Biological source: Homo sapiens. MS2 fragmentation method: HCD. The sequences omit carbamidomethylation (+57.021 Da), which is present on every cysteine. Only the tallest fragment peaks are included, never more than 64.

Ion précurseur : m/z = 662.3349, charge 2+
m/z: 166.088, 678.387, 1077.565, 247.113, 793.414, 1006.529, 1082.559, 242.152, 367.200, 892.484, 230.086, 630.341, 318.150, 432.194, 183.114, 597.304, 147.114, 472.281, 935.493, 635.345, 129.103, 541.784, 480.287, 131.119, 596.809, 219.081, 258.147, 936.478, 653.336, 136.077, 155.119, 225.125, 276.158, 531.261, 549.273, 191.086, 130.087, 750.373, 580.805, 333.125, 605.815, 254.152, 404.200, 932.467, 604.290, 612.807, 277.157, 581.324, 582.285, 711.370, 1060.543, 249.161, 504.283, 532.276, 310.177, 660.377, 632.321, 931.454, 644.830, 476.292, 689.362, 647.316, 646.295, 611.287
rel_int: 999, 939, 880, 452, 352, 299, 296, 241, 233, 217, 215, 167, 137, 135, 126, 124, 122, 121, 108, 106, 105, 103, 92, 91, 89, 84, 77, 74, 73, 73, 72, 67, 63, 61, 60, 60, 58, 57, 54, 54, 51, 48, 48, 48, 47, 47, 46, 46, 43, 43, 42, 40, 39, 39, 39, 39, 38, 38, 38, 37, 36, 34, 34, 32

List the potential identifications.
{"VM[Oxidation]ANVDPTIGYK": 0.99}

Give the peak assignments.
129.103 → y1-H2O
130.087 → y1-NH3
136.077 → immonium Y
147.114 → y1
183.114 → b2-CH4SO
191.086 → int M[Oxidation]A-CO
219.081 → int M[Oxidation]A
247.113 → b2
254.152 → b3-CH4SO
310.177 → y2
318.150 → b3
333.125 → int M[Oxidation]AN
367.200 → y3
404.200 → a4
432.194 → b4
480.287 → y4
531.261 → b5
532.276 → int PTIGY
580.805 → y11-CH4SO 2+
604.290 → y11-NH3 2+
612.807 → y11 2+
630.341 → precursor-CH4SO 2+
646.295 → b6
653.336 → precursor-H2O 2+
660.377 → y6-H2O
678.387 → y6
793.414 → y7
892.484 → y8
1006.529 → y9
1060.543 → y10-NH3
1077.565 → y10